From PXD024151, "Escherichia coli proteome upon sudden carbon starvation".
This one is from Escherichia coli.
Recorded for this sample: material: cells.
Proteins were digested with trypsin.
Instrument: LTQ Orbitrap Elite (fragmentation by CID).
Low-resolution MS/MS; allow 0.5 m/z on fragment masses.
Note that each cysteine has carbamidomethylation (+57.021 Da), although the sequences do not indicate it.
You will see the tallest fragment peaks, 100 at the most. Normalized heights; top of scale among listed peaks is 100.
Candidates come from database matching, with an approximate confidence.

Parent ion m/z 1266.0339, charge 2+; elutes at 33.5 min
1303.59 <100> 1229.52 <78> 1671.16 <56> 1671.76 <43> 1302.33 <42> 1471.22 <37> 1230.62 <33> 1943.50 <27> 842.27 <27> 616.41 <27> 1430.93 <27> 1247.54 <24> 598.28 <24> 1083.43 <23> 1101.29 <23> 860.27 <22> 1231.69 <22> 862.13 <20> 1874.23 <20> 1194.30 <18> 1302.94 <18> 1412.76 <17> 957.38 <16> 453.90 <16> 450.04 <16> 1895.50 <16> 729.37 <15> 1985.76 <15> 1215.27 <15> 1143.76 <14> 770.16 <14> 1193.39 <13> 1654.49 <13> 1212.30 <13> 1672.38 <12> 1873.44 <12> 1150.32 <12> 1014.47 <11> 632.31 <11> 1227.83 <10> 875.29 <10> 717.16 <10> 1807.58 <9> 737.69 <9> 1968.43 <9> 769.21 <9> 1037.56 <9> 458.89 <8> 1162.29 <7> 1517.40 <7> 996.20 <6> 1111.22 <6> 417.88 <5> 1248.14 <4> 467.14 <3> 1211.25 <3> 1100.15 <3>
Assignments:
1229.52: b12
1671.76: y16
1302.33: y12
1230.62: b12+i
842.27: b8-H2O
1083.43: b11-H2O
1101.29: b11
860.27: b8
1412.76: y13-H2O or a14
957.38: b9
729.37: y7-NH3
1014.47: b10
875.29: y8
996.20: b10-H2O
ID: DEPTQSSDPGSQPNSEEQAGGEER
Chance of being right: 0.90
Next best: n/a
Monoisotopic mass: 2530.0328 Da; Backbone bonds with an ion: 6 of 23; Neutral mass: 2530.053 Da; Order not fixed by the main ion series: D1-D8, P13-E16, E17-R24